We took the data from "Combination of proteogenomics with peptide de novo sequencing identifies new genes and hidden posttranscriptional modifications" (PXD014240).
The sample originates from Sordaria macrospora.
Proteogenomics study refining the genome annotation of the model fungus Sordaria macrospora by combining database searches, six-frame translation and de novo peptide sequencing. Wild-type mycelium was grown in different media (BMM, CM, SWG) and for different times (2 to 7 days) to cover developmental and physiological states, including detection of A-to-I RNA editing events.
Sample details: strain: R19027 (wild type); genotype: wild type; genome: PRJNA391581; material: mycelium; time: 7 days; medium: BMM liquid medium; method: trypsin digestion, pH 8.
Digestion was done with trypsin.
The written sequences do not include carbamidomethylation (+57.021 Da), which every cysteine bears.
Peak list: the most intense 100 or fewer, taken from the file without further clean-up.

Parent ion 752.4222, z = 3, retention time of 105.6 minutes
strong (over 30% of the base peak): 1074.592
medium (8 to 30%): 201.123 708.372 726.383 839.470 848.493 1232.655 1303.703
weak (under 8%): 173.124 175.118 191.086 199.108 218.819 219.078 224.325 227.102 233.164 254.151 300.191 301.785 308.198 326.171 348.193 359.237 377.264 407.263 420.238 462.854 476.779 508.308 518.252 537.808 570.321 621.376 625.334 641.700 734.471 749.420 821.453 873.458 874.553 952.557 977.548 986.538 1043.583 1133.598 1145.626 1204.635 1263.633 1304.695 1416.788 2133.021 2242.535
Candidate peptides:
1. M(ox)APPLVTLIASAPEVQYVALR | very strong
PTMs: oxidation on M1
Calculated mass: 2254.2395 Da
Error: +2.3 ppm
Cleavages seen: 14 of 20
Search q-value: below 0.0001
Protein: AP complex subunit beta (SMACR_06034, A0A8S8ZAG0)
Protein positions: 286-306
Observed mass: 2254.245 Da
Stretches of unproven order: M1-A2, P3-V6, Y17-V18, A19-L20
Fragment annotation: y1 = 175.118, a2 = 191.086, int PE-CO = 199.108, int VT = 201.123, b2 = 219.078, int PE = 227.102, int PPL = 308.198, int PEV = 326.171, y3 = 359.237, int PPLV = 407.263, int PPLVT = 508.308, y9(2+) = 537.808, y5 = 621.376, b6 = 625.334, b7-H2O = 708.372, b7 = 726.383, y6 = 749.420, b8-H2O = 821.453, b8 = 839.470, y7 = 848.493, b9 = 952.557, y8 = 977.548, y9 = 1074.592, y10 = 1145.626, y11 = 1232.655, y12 = 1303.703, y12+i = 1304.695, y13 = 1416.788